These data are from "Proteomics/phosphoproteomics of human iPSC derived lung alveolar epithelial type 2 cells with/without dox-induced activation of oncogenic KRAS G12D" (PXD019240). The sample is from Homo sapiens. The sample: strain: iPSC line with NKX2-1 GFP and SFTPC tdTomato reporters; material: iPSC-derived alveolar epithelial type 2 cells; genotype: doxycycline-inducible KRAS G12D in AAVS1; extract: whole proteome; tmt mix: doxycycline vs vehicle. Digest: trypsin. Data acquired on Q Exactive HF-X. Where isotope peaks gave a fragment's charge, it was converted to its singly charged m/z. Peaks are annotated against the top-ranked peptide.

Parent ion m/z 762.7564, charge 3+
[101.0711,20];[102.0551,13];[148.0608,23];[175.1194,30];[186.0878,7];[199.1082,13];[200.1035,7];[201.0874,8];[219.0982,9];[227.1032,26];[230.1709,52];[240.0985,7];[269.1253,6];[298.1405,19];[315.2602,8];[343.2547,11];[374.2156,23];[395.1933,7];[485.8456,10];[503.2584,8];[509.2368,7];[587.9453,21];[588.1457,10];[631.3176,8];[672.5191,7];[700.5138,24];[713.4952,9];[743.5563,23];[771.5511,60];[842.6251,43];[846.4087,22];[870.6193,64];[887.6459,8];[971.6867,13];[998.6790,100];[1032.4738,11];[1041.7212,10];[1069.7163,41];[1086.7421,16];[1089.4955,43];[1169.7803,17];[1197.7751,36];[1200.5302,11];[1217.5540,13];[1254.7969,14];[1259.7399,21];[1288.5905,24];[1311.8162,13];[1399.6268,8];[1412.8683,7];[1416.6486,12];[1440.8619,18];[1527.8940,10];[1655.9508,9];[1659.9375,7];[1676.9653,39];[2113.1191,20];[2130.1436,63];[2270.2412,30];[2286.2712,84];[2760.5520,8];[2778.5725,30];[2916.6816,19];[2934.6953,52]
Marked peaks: 101.0711 -> imm. Q | 102.0551 -> imm. E | 175.1194 -> y1+ | 186.0878 -> internal-QG | 200.1035 -> internal-QA | 201.0874 -> internal-EA | 230.1709 -> tag ion | 315.2602 -> a1+ | 343.2547 -> b1+ | 374.2156 -> y3+ | 503.2584 -> y4+ | 631.3176 -> y5+ | 672.5191 -> a2+ | 700.5138 -> b2+ | 743.5563 -> a3+ | 771.5511 -> b3+ | 842.6251 -> a4+ | 846.4087 -> y7+ | 870.6193 -> b4+ | 998.6790 -> b5+ | 1032.4738 -> y9+ | 1041.7212 -> a6+ | 1069.7163 -> b6+ | 1089.4955 -> y10+ | 1169.7803 -> a7+ | 1197.7751 -> b7+ | 1200.5302 -> y11-NH3+ | 1217.5540 -> y11+ | 1254.7969 -> b8+ | 1288.5905 -> y12+ | 1311.8162 -> b9+ | 1399.6268 -> y13-NH3+ | 1412.8683 -> a10+ | 1416.6486 -> y13+ | 1440.8619 -> b10+ | 1527.8940 -> b11+ | 1655.9508 -> b12+ | 2286.2712 -> parent+
Suggested sequence: [TMT6plex]-LK[TMT6plex]AVQAQGGESQQEAQR (99%)
PTMs: a TMT 6/10/11-plex tag on the N-terminus and a TMT 6/10/11-plex tag on K2; Monoisotopic mass: 2285.2494 Da; Error: -0.9 ppm; Explained intensity: 65%; Backbone bonds with an ion: 15 of 16; Neutral mass: 2285.247 Da; Stretches of unproven order: A15-Q16